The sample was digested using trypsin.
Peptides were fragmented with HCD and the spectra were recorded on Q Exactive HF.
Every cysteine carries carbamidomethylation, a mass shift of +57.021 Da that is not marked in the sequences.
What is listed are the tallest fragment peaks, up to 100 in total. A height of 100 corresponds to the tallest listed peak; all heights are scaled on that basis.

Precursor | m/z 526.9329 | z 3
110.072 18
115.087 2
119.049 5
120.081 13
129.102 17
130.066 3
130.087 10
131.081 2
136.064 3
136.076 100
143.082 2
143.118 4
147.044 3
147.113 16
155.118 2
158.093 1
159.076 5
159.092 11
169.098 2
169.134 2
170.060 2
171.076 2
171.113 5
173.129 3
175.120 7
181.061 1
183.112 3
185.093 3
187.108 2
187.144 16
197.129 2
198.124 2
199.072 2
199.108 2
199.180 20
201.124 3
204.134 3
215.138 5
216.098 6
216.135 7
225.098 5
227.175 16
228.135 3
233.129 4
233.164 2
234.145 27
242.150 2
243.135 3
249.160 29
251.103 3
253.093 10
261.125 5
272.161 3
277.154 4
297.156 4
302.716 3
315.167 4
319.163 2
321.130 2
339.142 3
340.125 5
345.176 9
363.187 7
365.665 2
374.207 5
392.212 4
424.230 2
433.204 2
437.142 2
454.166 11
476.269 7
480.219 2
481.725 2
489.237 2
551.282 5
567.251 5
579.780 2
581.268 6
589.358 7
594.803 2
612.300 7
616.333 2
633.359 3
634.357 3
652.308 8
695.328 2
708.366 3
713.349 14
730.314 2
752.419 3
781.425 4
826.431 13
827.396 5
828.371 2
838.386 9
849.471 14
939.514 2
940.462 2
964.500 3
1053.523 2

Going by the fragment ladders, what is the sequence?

A precursor at m/z 526.9329 with charge 3+ means a neutral mass of 1577.777 Da.

The y series is read from the C-terminus and starts from water plus a proton (19.018):
y1 147.113: +128.095 = K
y2 234.145: +87.032 = S
y3 363.187: +129.042 = E
y4 476.269: +113.082 = L/I
y5 589.358: +113.089 = L/I
y6 752.419: +163.061 = Y
y7 849.471: +97.052 = P
y8 964.500: +115.029 = D
The gap from the last y ion to the whole peptide (MH+) is 614.28, which corresponds to a gap of unknown composition

b series, read from the N-terminus, beginning at a proton (1.007):
b2 277.154: +276.147 = a gap (could be L/I + Y, in either order)
b? 730.314: +453.160 = a gap of unknown composition

b 277.154 plus y 964.500 differs from the neutral mass plus two protons by 338.14 = a gap of unknown composition

Combined: [276.147][338.14]DPYLLESK. These steps give only the mass of each gap. L = Leu or Ile.

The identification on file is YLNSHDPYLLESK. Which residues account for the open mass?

The gap of 276.147 is YL, calculated 276.147.
The gap of 338.14 is NSH, calculated 338.134.
The peptide's calculated mass is 1577.773 Da.

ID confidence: 99%
Ion assignments: y1 = 147.113 | y2 = 234.145 | y3 = 363.187 | y4 = 476.269 | y5 = 589.358 | y6 = 752.419 | y7 = 849.471 | y8 = 964.500 | y9^2+ = 551.282 | y10^2+ = 594.803 | y12^2+ = 708.366 | b2 = 277.154 | b6 = 730.314 | b6^2+ = 365.665 | y1-H2O = 129.102 | y1-NH3 = 130.087 | y2-H2O = 216.135 | y3-H2O = 345.176 | a2 = 249.160 | int. LL-CO = 199.180 | int. LE-CO = 215.138 | int. SH = 225.098 | int. LL = 227.175 | int. LN = 228.135 | int. PY-CO = 233.129 | int. LE = 243.135 | int. HD = 253.093 | int. PY = 261.125 | int. LNS-H2O = 297.156 | int. LNS = 315.167 | int. NSH-H2O = 321.130 | int. NSH = 339.142 | int. SHD = 340.125 | int. PYL = 374.207 | int. NSHD = 454.166 | int. DPYL = 489.237 | int. PYLLE = 616.333 | immonium H = 110.072 | immonium Y = 136.076